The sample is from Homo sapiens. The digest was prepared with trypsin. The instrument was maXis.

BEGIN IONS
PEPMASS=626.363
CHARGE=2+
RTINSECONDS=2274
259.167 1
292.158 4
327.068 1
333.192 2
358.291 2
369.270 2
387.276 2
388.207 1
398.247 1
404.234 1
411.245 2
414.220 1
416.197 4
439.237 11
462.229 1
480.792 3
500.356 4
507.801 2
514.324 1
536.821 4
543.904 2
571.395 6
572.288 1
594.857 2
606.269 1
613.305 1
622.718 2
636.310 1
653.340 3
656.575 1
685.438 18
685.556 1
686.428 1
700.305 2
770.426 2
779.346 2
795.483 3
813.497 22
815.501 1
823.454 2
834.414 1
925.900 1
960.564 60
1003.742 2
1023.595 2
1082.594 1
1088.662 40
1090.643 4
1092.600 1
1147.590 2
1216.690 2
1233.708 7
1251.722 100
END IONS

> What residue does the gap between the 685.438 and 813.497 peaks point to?
It works out to 128.059, which fits glutamine (Q) (residue mass 128.059).

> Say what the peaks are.
y3 387.276, y4 500.356, y5 571.395, y6 685.438, y7 813.497, y8 960.564, y8^2+ 480.792, y9 1088.662, b3 439.237, a3 411.245, precursor 1251.722, KFQ internal 404.234

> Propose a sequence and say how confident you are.
YKFQNALLVR
Match probability: 0.99

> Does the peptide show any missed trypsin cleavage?
Missed cleavage count: 1; located after K2.

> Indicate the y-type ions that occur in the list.
y3, y4, y5, y6, y7, y8 and y9.

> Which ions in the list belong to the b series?
b3.

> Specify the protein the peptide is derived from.
Albumin (ALB, P02768), residues 425 to 434.